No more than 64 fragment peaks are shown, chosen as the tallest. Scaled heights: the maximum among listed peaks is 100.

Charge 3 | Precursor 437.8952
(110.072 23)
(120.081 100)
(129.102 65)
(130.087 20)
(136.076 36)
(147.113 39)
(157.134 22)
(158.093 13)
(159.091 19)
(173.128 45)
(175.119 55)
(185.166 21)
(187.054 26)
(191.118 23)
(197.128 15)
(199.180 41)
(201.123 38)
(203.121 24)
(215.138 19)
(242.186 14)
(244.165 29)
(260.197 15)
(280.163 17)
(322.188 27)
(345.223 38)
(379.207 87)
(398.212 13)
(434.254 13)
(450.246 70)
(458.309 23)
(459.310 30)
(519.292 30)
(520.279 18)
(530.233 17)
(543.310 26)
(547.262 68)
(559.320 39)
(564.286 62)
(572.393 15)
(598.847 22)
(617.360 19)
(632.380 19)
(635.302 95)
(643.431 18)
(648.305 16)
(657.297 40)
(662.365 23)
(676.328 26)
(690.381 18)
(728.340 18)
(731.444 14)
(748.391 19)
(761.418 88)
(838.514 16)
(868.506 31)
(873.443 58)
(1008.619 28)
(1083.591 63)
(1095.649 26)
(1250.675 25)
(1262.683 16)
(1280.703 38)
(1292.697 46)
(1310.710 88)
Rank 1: KLYDDLNAGFR (confidence 0.99)
PTMs: none
Molecular formula: C59H90N16O18
Monoisotopic mass: 1310.6619 Da
Precursor error: +1.4 ppm
Bond coverage: 8 of 10
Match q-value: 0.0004
Order taken from the database: K1-L2, Y3-D4
Marked peaks:
(110.072 23) = unassigned
(120.081 100) = immonium F
(129.102 65) = unassigned
(130.087 20) = unassigned
(136.076 36) = immonium Y
(147.113 39) = unassigned
(157.134 22) = unassigned
(158.093 13) = y(1)-NH3
(159.091 19) = unassigned
(173.128 45) = unassigned
(175.119 55) = y(1)
(185.166 21) = unassigned
(187.054 26) = unassigned
(191.118 23) = unassigned
(197.128 15) = unassigned
(199.180 41) = unassigned
(201.123 38) = unassigned
(203.121 24) = unassigned
(215.138 19) = unassigned
(242.186 14) = b(2)
(244.165 29) = unassigned
(260.197 15) = unassigned
(280.163 17) = unassigned
(322.188 27) = y(2)
(345.223 38) = unassigned
(379.207 87) = y(3)
(398.212 13) = unassigned
(434.254 13) = unassigned
(450.246 70) = y(4)
(458.309 23) = unassigned
(459.310 30) = unassigned
(519.292 30) = unassigned
(520.279 18) = b(4)
(530.233 17) = unassigned
(543.310 26) = unassigned
(547.262 68) = y(5)-NH3
(559.320 39) = unassigned
(564.286 62) = y(5)
(572.393 15) = unassigned
(598.847 22) = unassigned
(617.360 19) = unassigned
(632.380 19) = unassigned
(635.302 95) = b(5)
(643.431 18) = unassigned
(648.305 16) = unassigned
(657.297 40) = unassigned
(662.365 23) = unassigned
(676.328 26) = unassigned
(690.381 18) = unassigned
(728.340 18) = unassigned
(731.444 14) = unassigned
(748.391 19) = b(6)
(761.418 88) = unassigned
(838.514 16) = unassigned
(868.506 31) = unassigned
(873.443 58) = unassigned
(1008.619 28) = unassigned
(1083.591 63) = unassigned
(1095.649 26) = unassigned
(1250.675 25) = unassigned
(1262.683 16) = unassigned
(1280.703 38) = unassigned
(1292.697 46) = unassigned
(1310.710 88) = unassigned

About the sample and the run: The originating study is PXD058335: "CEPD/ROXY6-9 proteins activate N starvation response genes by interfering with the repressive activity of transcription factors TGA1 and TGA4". This one is from Arabidopsis thaliana. Sample conditions: strain: Col-0; material: root; treatment: biotin 150 µM, 1 h; extract: streptavidin pull-down of biotinylated proteins. The proteins were cleaved with trypsin. The instrument was Q Exactive HF. The peak lists were processed by MaxQuant, which moves fragments of known charge to their 1+ m/z.